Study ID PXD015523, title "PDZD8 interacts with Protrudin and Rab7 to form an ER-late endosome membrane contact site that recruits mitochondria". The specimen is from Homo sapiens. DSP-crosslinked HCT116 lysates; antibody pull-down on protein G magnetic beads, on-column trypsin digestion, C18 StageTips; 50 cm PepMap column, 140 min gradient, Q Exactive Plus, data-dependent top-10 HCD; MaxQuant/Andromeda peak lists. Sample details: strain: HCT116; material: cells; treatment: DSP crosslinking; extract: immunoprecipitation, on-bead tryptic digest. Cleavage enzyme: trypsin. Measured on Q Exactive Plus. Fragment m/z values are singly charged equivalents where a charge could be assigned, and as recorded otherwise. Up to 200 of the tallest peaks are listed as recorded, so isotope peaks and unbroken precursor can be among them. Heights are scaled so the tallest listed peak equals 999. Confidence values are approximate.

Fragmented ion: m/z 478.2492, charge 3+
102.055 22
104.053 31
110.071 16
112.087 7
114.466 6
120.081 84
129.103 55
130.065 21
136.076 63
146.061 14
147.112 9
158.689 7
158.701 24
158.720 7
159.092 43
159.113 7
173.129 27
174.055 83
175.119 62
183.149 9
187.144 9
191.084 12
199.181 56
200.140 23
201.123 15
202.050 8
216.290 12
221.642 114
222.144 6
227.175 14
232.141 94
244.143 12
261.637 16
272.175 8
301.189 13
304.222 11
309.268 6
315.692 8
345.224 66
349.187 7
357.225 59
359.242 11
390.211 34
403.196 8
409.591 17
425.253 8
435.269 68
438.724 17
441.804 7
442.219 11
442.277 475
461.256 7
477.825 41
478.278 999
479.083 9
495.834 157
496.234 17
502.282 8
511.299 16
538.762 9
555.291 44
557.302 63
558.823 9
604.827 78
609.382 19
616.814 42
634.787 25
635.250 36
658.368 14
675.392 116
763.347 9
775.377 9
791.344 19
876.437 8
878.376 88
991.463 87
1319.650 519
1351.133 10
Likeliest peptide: LSRPGFW[Dioxidation]DPIGR, probability 90%
PTMs: dioxidation on W7; Formula: C65H97N19O18; Monoisotopic mass: 1431.7259 Da; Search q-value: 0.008; Species: Homo sapiens; Residues the ladder does not order: P4-G5
Identified fragments:
175.119 y1
232.141 y2
345.224 y3
442.277 y4
221.642 y4²⁺
557.302 y5
775.377 y6
538.762 y9²⁺
616.814 y10²⁺
1319.650 y11
201.123 b2
357.225 b3
511.299 b5
658.368 b6
876.437 b7
438.724 b7²⁺
991.463 b8
496.234 b8²⁺
425.253 y4-NH3
173.129 a2
635.250 internal PGFW[Dioxidation]D
112.087 imm R-NH3
120.081 imm F
159.092 imm W
222.144 y4²⁺ isotope